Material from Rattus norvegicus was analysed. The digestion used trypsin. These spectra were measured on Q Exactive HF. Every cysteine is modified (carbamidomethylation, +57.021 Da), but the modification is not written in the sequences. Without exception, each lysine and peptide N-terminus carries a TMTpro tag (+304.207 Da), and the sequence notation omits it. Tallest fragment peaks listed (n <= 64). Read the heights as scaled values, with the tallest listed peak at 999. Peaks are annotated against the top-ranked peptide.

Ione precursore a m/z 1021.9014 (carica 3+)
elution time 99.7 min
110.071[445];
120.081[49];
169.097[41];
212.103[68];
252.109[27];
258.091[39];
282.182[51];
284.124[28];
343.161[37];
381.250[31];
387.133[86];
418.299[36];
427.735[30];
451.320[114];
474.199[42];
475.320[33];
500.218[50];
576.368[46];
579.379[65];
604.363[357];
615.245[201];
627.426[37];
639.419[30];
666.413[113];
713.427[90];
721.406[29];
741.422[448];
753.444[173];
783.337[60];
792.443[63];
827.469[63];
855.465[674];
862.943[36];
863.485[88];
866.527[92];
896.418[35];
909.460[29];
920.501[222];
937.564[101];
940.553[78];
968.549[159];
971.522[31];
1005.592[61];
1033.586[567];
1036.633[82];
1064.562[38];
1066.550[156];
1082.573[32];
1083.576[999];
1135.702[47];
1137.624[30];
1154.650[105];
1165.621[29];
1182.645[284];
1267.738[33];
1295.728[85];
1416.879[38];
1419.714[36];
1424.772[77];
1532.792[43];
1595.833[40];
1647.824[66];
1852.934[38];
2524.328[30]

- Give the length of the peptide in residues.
  Residues: 24.

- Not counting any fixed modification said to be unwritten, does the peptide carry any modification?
  None to report.

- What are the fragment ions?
  451.32,y1
579.38,y2
666.41,y3
753.44,y4
866.53,y5
937.56,y6
1036.63,y7
1135.70,y8
1416.88,y11
721.41,b4
792.44,b5
863.49,b6
920.50,b7
1033.59,b8
1419.71,b11
1532.79,b12
1647.82,b13
1005.59,a8
282.18,internal-PAL
284.12,internal-DPA
381.25,internal-PALV
387.13,internal-PCE
500.22,internal-LPCE
615.25,internal-PCEID

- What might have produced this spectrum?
  ELSSAAGLPCEIDPALVVALSSQK
Match confidence: very likely, 95%

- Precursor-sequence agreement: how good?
  That is an error of +0.2 ppm, since the calculated m/z is 1021.9012.